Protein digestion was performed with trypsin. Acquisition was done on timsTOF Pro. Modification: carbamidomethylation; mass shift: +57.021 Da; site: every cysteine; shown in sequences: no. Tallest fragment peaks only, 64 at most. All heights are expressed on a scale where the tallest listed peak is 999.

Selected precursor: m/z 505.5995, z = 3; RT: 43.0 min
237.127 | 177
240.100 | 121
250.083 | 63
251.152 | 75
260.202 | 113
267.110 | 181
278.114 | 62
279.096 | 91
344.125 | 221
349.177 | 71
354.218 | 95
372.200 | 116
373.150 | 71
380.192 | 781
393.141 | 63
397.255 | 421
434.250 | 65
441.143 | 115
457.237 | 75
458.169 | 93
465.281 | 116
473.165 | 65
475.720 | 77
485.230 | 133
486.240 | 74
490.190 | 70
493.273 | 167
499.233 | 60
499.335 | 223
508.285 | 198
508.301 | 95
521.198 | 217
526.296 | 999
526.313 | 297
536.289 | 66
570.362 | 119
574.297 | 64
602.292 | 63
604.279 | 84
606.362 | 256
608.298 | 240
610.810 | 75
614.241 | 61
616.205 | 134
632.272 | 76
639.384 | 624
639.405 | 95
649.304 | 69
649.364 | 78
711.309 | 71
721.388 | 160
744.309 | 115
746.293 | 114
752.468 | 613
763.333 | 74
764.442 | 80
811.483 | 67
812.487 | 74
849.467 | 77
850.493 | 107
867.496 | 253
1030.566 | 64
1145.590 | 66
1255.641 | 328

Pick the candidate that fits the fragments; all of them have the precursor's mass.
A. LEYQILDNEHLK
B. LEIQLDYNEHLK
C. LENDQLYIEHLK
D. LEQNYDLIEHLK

D, that is, LEQNYDLIEHLK. Match counts for b and y ions: 3 for A, 3 for B, 4 for C and 10 for D.

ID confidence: high
Labelled peaks:
ion	m/z
y2	260.202
int IEH	380.192
int NYD	393.141
y3	397.255
y7++	434.250
b4	485.230
y4-H2O	508.285
int QNYD	521.198
y4	526.296
y5	639.384
b6-NH3	746.293
y6	752.468
b6	763.333
y7-H2O	849.467
y7	867.496
y8	1030.566
y10-NH3	1255.641